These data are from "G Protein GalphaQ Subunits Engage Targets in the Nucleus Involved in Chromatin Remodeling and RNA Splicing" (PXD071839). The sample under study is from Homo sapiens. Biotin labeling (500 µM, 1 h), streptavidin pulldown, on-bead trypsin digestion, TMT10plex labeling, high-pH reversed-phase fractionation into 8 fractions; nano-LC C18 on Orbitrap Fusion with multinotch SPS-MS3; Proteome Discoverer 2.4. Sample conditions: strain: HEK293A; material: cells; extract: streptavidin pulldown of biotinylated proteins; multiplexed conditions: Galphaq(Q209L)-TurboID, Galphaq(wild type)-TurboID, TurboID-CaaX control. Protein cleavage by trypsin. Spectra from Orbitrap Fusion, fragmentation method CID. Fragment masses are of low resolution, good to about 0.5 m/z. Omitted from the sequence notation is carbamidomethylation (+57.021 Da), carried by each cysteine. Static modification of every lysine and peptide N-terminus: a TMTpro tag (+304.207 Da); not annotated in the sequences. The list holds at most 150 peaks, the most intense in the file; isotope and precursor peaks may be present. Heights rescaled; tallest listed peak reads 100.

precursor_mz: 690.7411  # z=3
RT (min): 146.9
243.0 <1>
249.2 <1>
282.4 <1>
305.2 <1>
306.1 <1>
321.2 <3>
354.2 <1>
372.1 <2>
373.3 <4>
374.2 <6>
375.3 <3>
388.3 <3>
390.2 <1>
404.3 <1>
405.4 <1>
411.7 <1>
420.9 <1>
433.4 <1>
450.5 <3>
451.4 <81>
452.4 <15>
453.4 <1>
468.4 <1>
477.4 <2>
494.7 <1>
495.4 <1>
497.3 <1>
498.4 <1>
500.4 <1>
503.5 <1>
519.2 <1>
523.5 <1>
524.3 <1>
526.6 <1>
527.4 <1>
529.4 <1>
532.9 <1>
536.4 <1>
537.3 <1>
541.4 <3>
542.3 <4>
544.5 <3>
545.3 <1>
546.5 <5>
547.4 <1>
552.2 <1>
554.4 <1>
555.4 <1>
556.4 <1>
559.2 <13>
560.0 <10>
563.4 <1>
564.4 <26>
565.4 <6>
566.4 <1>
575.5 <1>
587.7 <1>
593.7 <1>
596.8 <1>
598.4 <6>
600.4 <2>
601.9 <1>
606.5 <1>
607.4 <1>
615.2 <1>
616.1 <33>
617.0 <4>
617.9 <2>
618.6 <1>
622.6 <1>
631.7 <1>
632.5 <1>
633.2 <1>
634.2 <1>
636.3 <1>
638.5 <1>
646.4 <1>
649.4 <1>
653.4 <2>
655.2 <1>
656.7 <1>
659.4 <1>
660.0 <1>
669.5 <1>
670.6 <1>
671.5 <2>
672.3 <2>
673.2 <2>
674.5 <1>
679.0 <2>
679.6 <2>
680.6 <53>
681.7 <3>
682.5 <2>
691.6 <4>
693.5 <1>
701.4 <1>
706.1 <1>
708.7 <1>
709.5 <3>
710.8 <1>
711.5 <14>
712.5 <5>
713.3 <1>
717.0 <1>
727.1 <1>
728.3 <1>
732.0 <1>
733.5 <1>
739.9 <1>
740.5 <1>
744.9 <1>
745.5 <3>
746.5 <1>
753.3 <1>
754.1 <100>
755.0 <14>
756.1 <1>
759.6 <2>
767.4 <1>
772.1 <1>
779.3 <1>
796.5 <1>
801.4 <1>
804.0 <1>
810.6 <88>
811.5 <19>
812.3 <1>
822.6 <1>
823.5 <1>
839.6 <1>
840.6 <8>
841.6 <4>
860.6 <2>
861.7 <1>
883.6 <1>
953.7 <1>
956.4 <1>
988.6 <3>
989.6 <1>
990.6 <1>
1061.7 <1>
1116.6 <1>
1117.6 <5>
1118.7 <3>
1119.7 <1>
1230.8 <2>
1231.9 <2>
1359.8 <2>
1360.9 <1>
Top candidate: VDLLN[Deamidated]QEIEFLK
Chance of being right: 85%
Runners-up: VDLLNQ[Deamidated]EIEFLK (10%)
Localization is not certain.
Modified residues: deamidation on N5 | Molecular formula: C83[13C]14H158N16[15N]4O28 | Precursor error: +5.3 ppm | Share of listed intensity explained: 72% | Protein match: Keratin, type II cytoskeletal 2 epidermal (KRT2, P35908) | Species: Homo sapiens | Measured neutral mass: 2069.201 Da | Order not shown by the fragments: V1-L4, N5-Q6
Explained peaks for the leading candidate:
mz,ion
451.4,y1
564.4,y2
711.5,y3
840.6,y4
477.4,y5²⁺
745.5,b4
373.3,b4²⁺
988.6,b6
1117.6,b7
559.2,b7²⁺
616.1,b8²⁺
680.6,b9²⁺
754.1,b10²⁺
810.6,b11²⁺
546.5,y2-H2O
452.4,y1 M+1
547.4,y2-H2O M+1
565.4,y2 M+1
712.5,y3 M+1
746.5,b4 M+1
841.6,y4 M+1
989.6,b6 M+1
1118.7,b7 M+1